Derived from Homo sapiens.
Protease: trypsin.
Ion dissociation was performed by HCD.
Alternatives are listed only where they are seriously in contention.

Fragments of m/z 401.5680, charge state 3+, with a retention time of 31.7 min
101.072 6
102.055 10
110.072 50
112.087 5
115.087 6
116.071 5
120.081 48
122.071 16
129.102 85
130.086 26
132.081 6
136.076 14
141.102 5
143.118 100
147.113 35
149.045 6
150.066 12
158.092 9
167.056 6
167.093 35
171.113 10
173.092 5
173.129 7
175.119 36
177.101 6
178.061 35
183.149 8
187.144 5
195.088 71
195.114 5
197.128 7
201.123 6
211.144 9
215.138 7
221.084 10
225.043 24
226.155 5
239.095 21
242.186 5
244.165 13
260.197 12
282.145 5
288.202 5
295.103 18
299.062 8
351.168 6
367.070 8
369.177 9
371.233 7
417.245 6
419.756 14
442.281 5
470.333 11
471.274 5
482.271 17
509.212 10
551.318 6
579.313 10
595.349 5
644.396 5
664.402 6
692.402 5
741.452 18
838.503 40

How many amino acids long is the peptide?
12 residues in total.

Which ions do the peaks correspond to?
mz,ion
147.113,y1 +K
260.197,y2 +L
187.144,y3^2+ +L
470.333,y4 +P
644.396,y6 +SS
741.452,y7 +P
371.233,y7^2+
838.503,y8 +P
419.756,y8^2+
171.113,b2 +GL
129.102,y1-H2O
130.086,y1-NH3
242.186,y2-H2O
143.118,a2
282.145,internal PPS
369.177,internal PPSS
579.313,internal PPSSPL
595.349,internal PSSPLL
110.072,Imm-H

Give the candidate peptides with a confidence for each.
GLGHPPSSPLLK - confident, 99%

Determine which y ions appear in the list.
y1, y2, y3, y4, y6, y7 and y8.

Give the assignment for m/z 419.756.
m/z 419.756, ion y8^2+, the last 8 residues (PPSSPLLK), charge 2+.